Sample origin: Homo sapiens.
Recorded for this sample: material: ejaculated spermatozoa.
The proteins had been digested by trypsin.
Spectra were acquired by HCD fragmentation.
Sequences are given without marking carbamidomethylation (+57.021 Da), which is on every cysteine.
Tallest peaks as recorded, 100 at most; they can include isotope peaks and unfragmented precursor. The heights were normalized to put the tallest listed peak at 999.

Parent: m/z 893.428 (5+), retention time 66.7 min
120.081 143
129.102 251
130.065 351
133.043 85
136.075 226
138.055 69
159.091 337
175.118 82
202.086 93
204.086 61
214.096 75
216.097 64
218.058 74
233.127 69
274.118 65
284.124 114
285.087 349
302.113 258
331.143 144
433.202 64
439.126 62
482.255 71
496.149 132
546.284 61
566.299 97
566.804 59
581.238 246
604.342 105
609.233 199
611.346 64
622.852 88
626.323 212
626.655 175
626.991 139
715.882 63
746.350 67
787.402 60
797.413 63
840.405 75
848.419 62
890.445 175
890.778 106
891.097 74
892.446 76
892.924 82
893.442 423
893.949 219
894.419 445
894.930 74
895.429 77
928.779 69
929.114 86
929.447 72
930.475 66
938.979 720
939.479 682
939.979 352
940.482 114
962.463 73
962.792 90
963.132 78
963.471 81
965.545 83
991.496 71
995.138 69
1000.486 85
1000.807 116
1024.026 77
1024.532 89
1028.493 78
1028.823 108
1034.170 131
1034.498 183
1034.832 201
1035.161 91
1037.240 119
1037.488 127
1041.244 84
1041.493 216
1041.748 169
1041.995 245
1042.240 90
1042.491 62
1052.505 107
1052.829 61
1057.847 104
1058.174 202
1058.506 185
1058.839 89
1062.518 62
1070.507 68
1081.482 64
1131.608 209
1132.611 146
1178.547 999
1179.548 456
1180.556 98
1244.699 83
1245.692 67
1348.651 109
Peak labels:
m/z 175.12: y1
m/z 604.34: y5
m/z 1131.61: y10
m/z 566.30: y10²⁺
m/z 1244.70: y11
m/z 622.85: y11²⁺
m/z 715.88: y12²⁺
m/z 797.41: y13²⁺
m/z 890.45: y15²⁺
m/z 938.98: y16²⁺
m/z 626.32: y16³⁺
m/z 1024.03: y18²⁺
m/z 928.78: y24³⁺
m/z 962.46: y25³⁺
m/z 1000.49: y26³⁺
m/z 1034.17: y27³⁺
m/z 1057.85: y28³⁺
m/z 302.11: b2
m/z 840.41: b15²⁺
m/z 930.48: y16-NH3²⁺
m/z 274.12: a2
m/z 284.12: internal PGE
m/z 331.14: internal CGL
m/z 746.35: internal PGEYWL
m/z 120.08: imm F
m/z 133.04: imm C(cam)
m/z 136.08: imm Y
m/z 159.09: imm W
m/z 566.80: y10²⁺ iso1
m/z 626.66: y16³⁺ iso1
m/z 626.99: y16³⁺ iso2
m/z 929.11: y24³⁺ iso1
m/z 929.45: y24³⁺ iso2
m/z 939.48: y16²⁺ iso1
m/z 939.98: y16²⁺ iso2
m/z 940.48: y16²⁺ iso3
m/z 962.79: y25³⁺ iso1
m/z 963.13: y25³⁺ iso2
m/z 963.47: y25³⁺ iso3
m/z 1024.53: y18²⁺ iso1
m/z 1034.50: y27³⁺ iso1
m/z 1034.83: y27³⁺ iso2
m/z 1035.16: y27³⁺ iso3
m/z 1058.17: y28³⁺ iso1
m/z 1058.51: y28³⁺ iso2
m/z 1058.84: y28³⁺ iso3
m/z 1132.61: y10 iso1
Leading candidate: WDPYKQGFGNVATNTDGKNYCGLPGEYWLGNDKISQLTR (prob. 99%)
Cleavages seen: 15 of 38
From protein: Fibrinogen beta chain (FGB, P02675)
Residues: 296-334